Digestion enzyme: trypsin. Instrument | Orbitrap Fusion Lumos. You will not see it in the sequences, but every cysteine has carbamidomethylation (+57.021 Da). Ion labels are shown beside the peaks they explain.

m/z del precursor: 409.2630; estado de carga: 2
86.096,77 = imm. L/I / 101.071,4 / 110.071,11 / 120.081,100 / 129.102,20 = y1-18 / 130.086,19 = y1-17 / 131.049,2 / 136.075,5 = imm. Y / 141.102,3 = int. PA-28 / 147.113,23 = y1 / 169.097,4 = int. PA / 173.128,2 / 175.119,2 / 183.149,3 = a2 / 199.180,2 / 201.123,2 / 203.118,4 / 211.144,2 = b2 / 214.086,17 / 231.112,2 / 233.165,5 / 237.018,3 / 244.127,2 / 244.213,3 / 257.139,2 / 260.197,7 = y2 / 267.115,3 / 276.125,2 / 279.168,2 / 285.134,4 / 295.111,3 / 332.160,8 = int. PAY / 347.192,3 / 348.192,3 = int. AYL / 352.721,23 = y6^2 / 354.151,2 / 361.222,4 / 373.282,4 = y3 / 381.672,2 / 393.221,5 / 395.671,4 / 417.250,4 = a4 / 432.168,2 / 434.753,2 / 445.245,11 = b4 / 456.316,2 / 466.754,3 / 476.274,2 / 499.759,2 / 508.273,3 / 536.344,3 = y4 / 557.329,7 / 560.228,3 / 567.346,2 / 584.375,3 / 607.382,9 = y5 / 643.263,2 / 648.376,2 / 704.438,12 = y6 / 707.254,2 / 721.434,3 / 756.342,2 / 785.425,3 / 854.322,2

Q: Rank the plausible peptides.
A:
1. IPAYLIK, very strong

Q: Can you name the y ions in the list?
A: y1, y2, y3, y4, y5 and y6.

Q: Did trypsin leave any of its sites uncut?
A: No site was missed.

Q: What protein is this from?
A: valine--tRNA ligase (EHI_033680, C4M431), residues 524 to 530 (shared; other genes: 1).